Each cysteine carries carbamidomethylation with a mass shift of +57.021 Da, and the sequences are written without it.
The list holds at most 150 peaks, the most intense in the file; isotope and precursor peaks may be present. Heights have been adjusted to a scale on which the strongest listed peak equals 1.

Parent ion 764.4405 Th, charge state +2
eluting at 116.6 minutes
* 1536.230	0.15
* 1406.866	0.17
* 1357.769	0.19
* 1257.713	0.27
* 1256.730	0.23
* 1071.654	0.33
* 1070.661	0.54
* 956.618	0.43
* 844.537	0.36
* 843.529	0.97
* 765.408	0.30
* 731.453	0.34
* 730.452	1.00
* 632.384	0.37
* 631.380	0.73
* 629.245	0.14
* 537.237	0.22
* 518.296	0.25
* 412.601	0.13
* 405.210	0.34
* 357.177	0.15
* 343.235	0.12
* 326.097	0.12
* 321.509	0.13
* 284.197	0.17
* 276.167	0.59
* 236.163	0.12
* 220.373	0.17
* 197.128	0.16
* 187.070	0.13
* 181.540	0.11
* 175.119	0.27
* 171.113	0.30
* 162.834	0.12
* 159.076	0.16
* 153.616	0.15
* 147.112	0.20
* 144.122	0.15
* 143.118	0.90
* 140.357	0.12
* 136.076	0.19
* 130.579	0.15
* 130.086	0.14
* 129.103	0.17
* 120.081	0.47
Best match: GITGENLLVLLETR
Posterior probability: 0.99
Calculated mass: 1526.8668 Da
Mass error: -0.2 ppm
Residues whose order the peaks leave open: G1-I2, G4-E5
What each peak is: 175.119 = y1; 276.167 = y2; 405.210 = y3; 518.296 = y4; 631.380 = y5; 730.452 = y6; 843.529 = y7; 956.618 = y8; 1070.661 = y9; 1256.730 = y11; 1357.769 = y12; 171.113 = b2; 143.118 = a2; 159.076 = int TG; 187.070 = int GE; 357.177 = int ENL; 144.122 = a2+i; 632.384 = y5+i; 731.453 = y6+i; 844.537 = y7+i

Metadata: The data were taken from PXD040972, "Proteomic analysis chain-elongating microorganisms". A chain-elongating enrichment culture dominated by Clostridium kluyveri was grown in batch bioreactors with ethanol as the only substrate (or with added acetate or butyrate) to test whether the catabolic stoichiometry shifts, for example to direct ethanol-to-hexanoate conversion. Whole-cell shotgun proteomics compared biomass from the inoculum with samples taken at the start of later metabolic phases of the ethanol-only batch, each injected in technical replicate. Conditions of this sample: organism: Clostridium kluyveri-dominated enrichment culture; material: cell pellet; medium: mineral medium. The peptides come from proteins digested with trypsin. For these measurements the instrument was Q Exactive and fragmentation was done by HCD.